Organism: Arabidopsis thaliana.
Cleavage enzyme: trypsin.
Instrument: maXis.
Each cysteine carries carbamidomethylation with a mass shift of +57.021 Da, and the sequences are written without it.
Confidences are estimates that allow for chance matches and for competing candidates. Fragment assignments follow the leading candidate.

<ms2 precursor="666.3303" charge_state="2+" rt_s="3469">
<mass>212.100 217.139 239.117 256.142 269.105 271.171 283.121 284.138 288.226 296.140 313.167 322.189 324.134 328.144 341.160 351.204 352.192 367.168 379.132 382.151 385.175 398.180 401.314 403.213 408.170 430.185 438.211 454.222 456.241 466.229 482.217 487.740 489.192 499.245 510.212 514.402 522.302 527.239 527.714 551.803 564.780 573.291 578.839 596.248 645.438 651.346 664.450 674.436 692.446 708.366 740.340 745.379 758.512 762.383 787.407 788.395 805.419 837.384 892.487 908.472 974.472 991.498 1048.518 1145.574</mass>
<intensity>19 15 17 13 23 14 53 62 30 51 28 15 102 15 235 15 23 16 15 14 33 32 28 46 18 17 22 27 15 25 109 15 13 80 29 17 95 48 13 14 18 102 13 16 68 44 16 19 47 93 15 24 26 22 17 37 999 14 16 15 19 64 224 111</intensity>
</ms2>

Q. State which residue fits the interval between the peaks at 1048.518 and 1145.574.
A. Subtraction gives 97.056, which matches the residue mass of proline (P) (97.053).

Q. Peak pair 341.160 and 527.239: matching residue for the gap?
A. The spacing comes out at 186.079. That corresponds to tryptophan (W), residue mass 186.079.

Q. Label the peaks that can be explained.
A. 322.189 (y2) | 522.302 (y4) | 651.346 (y5) | 708.366 (y6) | 805.419 (y7) | 403.213 (y7++) | 991.498 (y8) | 1048.518 (y9) | 1145.574 (y10) | 573.291 (y10++) | 284.138 (b2) | 341.160 (b3) | 527.239 (b4) | 787.407 (y7-H2O) | 788.395 (y7-NH3) | 974.472 (y8-NH3) | 487.740 (y8-NH3++) | 564.780 (y10-NH3++) | 256.142 (a2) | 313.167 (a3) | 499.245 (a4) | 398.180 (int GWPG) | 438.211 (int PGWP)

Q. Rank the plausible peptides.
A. WPGWPGETVFR
Match probability: 99%
Lower-ranked matches: n/a

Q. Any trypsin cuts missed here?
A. Count: 0.

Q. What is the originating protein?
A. Flowering locus K homology domain (FLK, Q9SR13), residues 180 to 190 (other genes whose proteins hold it: 4).

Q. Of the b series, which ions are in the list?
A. b2, b3 and b4.